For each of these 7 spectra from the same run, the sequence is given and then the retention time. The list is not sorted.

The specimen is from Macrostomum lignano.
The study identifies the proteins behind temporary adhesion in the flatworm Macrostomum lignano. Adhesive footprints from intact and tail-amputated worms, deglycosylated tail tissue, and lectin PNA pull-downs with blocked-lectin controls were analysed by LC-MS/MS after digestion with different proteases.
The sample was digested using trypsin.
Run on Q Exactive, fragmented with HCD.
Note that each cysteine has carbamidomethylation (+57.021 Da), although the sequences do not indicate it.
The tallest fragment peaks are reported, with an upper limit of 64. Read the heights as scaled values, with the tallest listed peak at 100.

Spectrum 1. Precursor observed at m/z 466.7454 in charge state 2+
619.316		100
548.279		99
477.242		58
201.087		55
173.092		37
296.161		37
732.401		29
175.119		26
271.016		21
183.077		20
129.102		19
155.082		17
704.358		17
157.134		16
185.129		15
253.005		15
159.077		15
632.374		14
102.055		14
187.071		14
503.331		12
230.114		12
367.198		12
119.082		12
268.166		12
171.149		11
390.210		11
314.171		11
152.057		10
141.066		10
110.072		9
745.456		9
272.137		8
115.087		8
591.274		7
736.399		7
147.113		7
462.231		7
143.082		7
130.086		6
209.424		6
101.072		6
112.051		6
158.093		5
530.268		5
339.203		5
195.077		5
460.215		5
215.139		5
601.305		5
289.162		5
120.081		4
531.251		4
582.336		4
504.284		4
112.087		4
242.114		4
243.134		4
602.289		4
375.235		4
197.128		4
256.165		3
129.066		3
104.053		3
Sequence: EALAASTNR (very strong, 99%)
Fragment assignments: 102.055: a1; 112.087: imm(R-NH3); 115.087: internal AA-CO; 141.066: internal AS-H2O; 143.082: internal AA; 157.134: internal AL-CO; 158.093: y1-NH3; 159.077: internal AS; 173.092: a2; 175.119: y1; 183.077: b2-H2O; 185.129: internal AL; 201.087: b2; 230.114: internal AAS; 256.165: internal ALA; 272.137: y2-NH3; 289.162: y2; 296.161: b3-H2O; 314.171: b3; 367.198: b4-H2O; 390.210: y3; 460.215: y4-NH3; 477.242: y4; 530.268: y5-H2O; 531.251: y5-NH3; 548.279: y5; 601.305: y6-H2O; 602.289: y6-NH3; 619.316: y6; 732.401: y7
tR = 17.9 min

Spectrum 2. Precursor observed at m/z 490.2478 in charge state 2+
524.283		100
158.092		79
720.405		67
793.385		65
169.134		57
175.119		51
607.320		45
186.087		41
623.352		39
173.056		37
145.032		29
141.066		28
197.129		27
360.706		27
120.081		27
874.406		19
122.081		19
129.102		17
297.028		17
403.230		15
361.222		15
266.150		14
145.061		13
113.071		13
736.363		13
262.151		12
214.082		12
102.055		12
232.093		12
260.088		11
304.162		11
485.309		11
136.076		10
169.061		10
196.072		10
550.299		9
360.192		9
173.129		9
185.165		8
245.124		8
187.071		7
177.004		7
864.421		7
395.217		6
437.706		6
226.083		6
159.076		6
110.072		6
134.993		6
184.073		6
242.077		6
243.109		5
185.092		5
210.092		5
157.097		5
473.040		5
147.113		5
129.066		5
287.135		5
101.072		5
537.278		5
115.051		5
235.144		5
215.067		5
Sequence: DGSPVYVSR (very strong, 99%)
Fragment assignments: 136.076: imm(Y); 145.061: a2; 157.097: internal SP-CO; 158.092: y1-NH3; 169.134: internal PV-CO; 173.056: b2; 175.119: y1; 185.092: internal SP; 197.129: internal PV; 232.093: a3; 242.077: b3-H2O; 245.124: y2-NH3; 260.088: b3; 262.151: y2; 360.192: internal PVY; 360.706: y6^2; 361.222: y3; 395.217: y7-H2O^2; 524.283: y4; 623.352: y5; 720.405: y6
Probably mixed in: NAGEGFVER/2 at m/z 489.74, with 186.087: b2; 243.109: b3; 304.162: y2; 403.230: y3; 550.299: y4; 607.320: y5; 736.363: y6; 793.385: y7; 864.421: y8
tR = 25.1 min

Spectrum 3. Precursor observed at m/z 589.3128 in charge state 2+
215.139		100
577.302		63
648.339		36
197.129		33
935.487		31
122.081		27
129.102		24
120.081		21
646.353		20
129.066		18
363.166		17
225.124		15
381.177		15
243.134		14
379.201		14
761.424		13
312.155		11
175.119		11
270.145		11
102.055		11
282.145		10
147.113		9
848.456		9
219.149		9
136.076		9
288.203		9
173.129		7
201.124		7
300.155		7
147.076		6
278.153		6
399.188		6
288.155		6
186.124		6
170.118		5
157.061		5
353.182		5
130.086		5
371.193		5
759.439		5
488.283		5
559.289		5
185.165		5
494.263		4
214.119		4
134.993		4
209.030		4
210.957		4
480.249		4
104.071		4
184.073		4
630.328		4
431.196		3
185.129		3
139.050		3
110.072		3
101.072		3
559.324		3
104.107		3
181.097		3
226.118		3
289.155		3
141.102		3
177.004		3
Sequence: EISSLAPTTMK (very strong, 99%)
Fragment assignments: 102.055: a1; 129.102: y1-H2O; 130.086: y1-NH3; 147.113: y1; 173.129: internal IS-CO; 185.129: internal LA; 201.124: internal IS; 215.139: a2; 225.124: b2-H2O; 243.134: b2; 270.145: internal APT; 278.153: y2; 282.145: internal PTT-H2O; 288.155: internal ISS; 289.155: y5^2; 300.155: internal PTT; 312.155: b3-H2O; 371.193: internal APTT; 379.201: y3; 399.188: b4-H2O; 431.196: internal PTTM; 480.249: y4; 559.289: y5-H2O; 577.302: y5; 630.328: y6-H2O; 648.339: y6; 761.424: y7; 848.456: y8; 935.487: y9
Probably mixed in: VFDKDQNGTISAAELR/3 at m/z 588.64, with 175.119: y1; 288.203: y2; 488.283: y4; 559.324: y5; 646.353: y6; 759.439: y7
tR = 32.9 min

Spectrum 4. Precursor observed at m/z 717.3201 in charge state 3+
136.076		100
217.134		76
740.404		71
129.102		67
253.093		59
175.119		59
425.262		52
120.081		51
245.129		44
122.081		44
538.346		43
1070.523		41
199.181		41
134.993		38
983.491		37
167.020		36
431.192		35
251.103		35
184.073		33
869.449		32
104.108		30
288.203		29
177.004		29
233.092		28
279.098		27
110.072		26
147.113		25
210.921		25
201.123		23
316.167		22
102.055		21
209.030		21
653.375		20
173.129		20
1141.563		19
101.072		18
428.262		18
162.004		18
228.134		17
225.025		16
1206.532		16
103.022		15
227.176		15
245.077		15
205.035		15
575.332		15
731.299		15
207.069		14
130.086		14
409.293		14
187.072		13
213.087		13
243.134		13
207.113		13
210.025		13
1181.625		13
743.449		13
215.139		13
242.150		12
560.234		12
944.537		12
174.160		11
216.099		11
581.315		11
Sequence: YDPFADEGNASNESDIHIR (very strong, 99%)
Fragment assignments: 102.055: imm(E); 110.072: imm(H); 120.081: imm(F); 136.076: imm(Y); 175.119: y1; 251.103: a2; 279.098: b2; 288.203: y2; 316.167: internal PFA; 425.262: y3; 431.192: internal DPFA; 538.346: y4; 560.234: internal PFADE; 653.375: y5; 740.404: y6; 869.449: y7; 983.491: y8; 1070.523: y9; 1141.563: y10
tR = 39.4 min

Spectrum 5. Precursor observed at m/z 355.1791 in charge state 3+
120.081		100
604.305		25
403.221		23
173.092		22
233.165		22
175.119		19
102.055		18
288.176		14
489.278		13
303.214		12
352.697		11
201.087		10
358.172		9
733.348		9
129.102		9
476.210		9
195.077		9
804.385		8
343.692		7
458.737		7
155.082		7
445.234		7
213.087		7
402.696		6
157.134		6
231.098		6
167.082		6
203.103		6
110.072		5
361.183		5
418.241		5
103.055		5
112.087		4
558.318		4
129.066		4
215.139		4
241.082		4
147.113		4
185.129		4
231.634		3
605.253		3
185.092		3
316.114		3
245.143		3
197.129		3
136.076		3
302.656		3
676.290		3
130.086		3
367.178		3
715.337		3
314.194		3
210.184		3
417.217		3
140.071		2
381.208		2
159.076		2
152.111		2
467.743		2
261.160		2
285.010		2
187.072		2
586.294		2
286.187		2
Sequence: EETEIMRR (very strong, 99%)
Fragment assignments: 102.055: a1; 112.087: imm(R-NH3); 175.119: y1; 231.098: a2; 231.634: y3^2; 241.082: b2-H2O; 288.176: y4^2; 314.194: y2-NH3; 343.692: y5-H2O^2; 352.697: y5^2; 403.221: y6^2; 445.234: y3-NH3; 458.737: y7-H2O^2; 467.743: y7^2; 558.318: y4-NH3
Probably mixed in: FIAEDADRK/3 at m/z 355.52, with 147.113: y1; 261.160: b2; 303.214: y2; 418.241: y3; 489.278: y4; 604.305: y5; 733.348: y6; 804.385: y7
tR = 20.5 min

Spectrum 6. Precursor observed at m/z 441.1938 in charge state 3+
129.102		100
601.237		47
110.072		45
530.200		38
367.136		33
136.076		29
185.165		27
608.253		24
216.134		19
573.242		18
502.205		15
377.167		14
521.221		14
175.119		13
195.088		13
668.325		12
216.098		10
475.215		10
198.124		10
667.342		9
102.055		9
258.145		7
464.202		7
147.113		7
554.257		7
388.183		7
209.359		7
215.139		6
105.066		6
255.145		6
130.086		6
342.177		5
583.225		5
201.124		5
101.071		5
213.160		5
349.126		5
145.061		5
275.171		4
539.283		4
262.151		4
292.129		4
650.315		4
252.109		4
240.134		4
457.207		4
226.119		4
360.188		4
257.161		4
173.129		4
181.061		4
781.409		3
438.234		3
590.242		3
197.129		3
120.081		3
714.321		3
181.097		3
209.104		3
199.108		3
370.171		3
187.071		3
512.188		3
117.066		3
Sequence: HGGDYALSGSKDD (very strong, 99%)
Fragment assignments: 110.072: imm(H); 117.066: internal SG-CO; 136.076: imm(Y); 145.061: internal SG; 173.129: internal LS-CO; 195.088: b2; 198.124: internal SK-H2O; 201.124: internal LS; 216.134: internal SK; 240.134: internal LSG-H2O; 252.109: b3; 258.145: internal LSG; 349.126: b4-H2O; 360.188: internal SGSK; 367.136: b4; 377.167: y3; 388.183: internal GSKD; 464.202: y4; 502.205: a5; 512.188: b5-H2O; 521.221: y5; 530.200: b5; 573.242: a6; 583.225: b6-H2O; 590.242: y6-H2O; 601.237: b6; 608.253: y6; 714.321: b7
tR = 20.3 min

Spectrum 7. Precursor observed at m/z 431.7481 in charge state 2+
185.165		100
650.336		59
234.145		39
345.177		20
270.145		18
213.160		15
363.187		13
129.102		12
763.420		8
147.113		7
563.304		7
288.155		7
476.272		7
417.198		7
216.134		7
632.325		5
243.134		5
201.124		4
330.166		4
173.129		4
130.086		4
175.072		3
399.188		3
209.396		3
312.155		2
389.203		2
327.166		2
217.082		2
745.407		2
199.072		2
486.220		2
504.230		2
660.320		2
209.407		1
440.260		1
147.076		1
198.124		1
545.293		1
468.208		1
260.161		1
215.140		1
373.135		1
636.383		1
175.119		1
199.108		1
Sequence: VISSIESK (very strong, 99%)
Fragment assignments: 129.102: y1-H2O; 130.086: y1-NH3; 147.076: internal SS-CO; 147.113: y1; 173.129: internal IS-CO; 175.072: internal SS; 185.165: a2; 199.072: internal ES-H2O; 201.124: internal IS; 213.160: b2; 215.140: internal IE-CO; 216.134: y2-H2O; 217.082: internal ES; 234.145: y2; 243.134: internal IE; 270.145: internal ISS-H2O; 288.155: internal ISS; 312.155: internal SIE-H2O; 330.166: internal SIE; 345.177: y3-H2O; 363.187: y3; 417.198: internal SSIE; 476.272: y4; 545.293: y5-H2O; 563.304: y5; 632.325: y6-H2O; 650.336: y6; 745.407: y7-H2O; 763.420: y7
tR = 22.1 min